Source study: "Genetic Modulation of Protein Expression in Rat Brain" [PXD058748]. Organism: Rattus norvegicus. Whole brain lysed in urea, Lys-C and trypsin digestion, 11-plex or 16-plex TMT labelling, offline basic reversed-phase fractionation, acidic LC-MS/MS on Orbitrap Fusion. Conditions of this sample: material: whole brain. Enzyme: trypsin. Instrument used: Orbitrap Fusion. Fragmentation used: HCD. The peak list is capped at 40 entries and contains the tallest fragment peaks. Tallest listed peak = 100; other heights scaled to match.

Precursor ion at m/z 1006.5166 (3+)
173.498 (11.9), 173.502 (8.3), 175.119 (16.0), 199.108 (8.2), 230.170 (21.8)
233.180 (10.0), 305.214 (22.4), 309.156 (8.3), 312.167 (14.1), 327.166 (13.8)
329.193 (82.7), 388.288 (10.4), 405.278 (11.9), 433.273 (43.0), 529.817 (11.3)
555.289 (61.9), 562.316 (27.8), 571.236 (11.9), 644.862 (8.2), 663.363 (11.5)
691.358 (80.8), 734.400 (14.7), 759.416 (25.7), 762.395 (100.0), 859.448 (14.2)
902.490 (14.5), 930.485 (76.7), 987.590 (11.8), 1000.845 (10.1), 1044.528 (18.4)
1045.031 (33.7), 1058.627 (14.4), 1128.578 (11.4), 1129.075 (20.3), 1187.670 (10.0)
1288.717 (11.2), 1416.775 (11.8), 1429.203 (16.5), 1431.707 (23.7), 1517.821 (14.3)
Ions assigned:
175.119: y1+
199.108: internal-PT
305.214: cleaved tag
309.156: internal-PTQ-H2O
312.167: y3-NH3+
327.166: internal-PTQ
329.193: y3+
405.278: a1+
433.273: b1+
529.817: y7++
555.289: y5+
562.316: b2+
571.236: internal-PTQED
644.862: y9++
663.363: a3+
691.358: b3+
734.400: a4+
759.416: y12++
762.395: b4+
859.448: b5+
902.490: a6+
930.485: b6+
987.590: y6+
1000.845: parent-NH3+++
1044.528: y17++
1045.031: y17++ iso1
1058.627: y7+
1128.578: b8+
1187.670: y8+
1288.717: y9+
1416.775: y11+
1517.821: y12+
Proposed sequence: [+304.2071]-QEEAPAPTQEDTGATEAK[+304.2071]PEPGR
Confidence: 99%
Molecular formula: C115[13C]14H207N31[15N]4O47
Backbone bonds with an ion: 16 of 22
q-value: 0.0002
Measured neutral mass: 3016.528 Da